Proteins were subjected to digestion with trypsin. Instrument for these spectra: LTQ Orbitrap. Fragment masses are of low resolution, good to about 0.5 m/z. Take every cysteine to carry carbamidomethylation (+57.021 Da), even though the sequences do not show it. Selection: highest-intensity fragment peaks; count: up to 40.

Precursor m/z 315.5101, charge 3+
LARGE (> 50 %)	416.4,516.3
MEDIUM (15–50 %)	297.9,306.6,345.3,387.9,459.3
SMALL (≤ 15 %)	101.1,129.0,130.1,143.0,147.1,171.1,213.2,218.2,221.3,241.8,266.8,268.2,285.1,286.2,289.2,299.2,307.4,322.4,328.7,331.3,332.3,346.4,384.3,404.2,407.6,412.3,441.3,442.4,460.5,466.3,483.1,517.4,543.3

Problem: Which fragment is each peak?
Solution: 289.2 [y2], 266.8 [y4^2], 331.3 [y5^2], 387.9 [y6^2], 416.4 [y7^2], 171.1 [b2]

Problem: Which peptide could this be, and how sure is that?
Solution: LGLEKDNR
Probability correct: 0.99
Other candidates: nothing close

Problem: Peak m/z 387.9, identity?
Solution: That's y6^2 at m/z 387.9, in other words the last 6 residues (LEKDNR), charge 2+.

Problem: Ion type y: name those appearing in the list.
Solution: y2, y4, y5, y6 and y7.